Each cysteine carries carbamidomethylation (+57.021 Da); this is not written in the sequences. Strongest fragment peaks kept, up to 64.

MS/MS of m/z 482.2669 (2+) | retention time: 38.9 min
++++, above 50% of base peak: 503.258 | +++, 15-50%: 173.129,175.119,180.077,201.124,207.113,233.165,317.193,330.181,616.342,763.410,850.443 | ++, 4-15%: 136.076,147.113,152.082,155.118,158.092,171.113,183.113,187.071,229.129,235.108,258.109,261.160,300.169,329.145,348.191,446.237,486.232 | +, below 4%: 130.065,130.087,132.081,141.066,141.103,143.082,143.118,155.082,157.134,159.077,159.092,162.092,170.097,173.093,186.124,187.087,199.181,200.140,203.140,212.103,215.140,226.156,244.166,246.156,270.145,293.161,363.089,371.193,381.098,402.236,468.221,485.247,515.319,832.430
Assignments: y1-NH3 = 158.092; a2 = 173.129; y1 = 175.119; b2-H2O = 183.113; b2 = 201.124; y2-NH3 = 229.129; int. LF-CO = 233.165; y2 = 246.156; int. EQ = 258.109; int. LF = 261.160; int. EQA = 329.145; b3-H2O = 330.181; b3 = 348.191; int. LEQ = 371.193; y4-H2O = 485.247; y4-NH3 = 486.232; y4 = 503.258; y5 = 616.342; y6 = 763.410
Putative peptide: SLFLEQAR, probability 90% / LSFLEQAR, probability 10%
The peaks leave doubt about the order of one residue pair.
Modifications: none; Formula: C43H70N12O13; Calculated mass: 962.5185 Da; Bonds covered: 5 of 7; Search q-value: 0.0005; Protein match: Methylcytosine dioxygenase TET (TET3, F7AKG6); Position in protein: 600-607; Taxon: Equus caballus; Neutral mass: 962.519 Da; Stretches of unproven order: S1-L2, E5-Q6

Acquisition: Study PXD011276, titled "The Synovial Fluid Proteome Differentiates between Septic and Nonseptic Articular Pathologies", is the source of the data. Species sampled: Equus caballus. Conditions of this sample: material: synovial fluid; health: healthy; collection: post mortem, abattoir; extract: ProteoMiner low-abundance protein enrichment, on-bead tryptic digest. Proteins were digested with trypsin. Spectrometer: Q Exactive.